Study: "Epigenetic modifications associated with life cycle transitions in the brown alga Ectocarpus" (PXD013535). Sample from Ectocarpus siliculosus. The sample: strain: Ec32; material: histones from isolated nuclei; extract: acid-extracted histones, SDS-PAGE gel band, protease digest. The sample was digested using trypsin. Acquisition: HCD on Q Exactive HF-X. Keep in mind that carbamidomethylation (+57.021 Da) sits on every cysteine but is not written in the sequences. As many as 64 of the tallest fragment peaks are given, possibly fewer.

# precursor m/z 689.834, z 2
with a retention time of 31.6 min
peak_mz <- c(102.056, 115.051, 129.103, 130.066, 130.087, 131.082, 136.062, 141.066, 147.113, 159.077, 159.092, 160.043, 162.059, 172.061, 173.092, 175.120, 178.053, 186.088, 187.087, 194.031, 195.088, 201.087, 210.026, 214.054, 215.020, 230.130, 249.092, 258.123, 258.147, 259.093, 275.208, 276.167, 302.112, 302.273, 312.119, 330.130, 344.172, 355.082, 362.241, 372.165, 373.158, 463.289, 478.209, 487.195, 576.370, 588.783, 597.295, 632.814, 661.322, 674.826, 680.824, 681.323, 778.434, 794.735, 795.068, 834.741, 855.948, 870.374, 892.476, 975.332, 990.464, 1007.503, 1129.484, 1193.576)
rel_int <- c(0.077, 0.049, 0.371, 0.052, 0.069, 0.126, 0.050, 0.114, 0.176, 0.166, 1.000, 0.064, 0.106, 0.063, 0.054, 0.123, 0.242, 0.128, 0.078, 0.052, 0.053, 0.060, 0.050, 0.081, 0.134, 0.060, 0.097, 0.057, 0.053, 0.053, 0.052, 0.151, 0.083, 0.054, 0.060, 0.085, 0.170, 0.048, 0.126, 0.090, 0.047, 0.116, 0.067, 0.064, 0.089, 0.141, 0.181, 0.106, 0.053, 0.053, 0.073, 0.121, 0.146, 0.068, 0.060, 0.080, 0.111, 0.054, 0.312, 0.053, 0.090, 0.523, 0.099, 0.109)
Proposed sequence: GGAWDNSDLTSKK
Match probability: 99%
Mods: none
Formula: C58H91N17O22
Monoisotopic mass: 1377.6525 Da
Share of listed intensity explained: 59%
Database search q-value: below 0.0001
From protein: MRPL25 domain-containing protein (Esi_0058_0050, D7G4S4)
Species: Ectocarpus siliculosus
Neutral mass: 1377.653 Da
Residues the ladder does not order: S7-D8
Marked peaks:
147.113  y1+
275.208  y2+
362.241  y3+
463.289  y4+
576.370  y5+
778.434  y7+
892.476  y8+
1007.503  y9+
1193.576  y10+
597.295  y10++
632.814  y11++
661.322  y12++
115.051  b2+
186.088  b3+
372.165  b4+
487.195  b5+
129.103  y1-H2O+
130.087  y1-NH3+
588.783  y10-NH3++
344.172  a4+
680.824  precursor-H2O++
681.323  precursor-NH3++
230.130  internal AW-CO
258.123  internal AW
302.112  internal WD
159.092  W immonium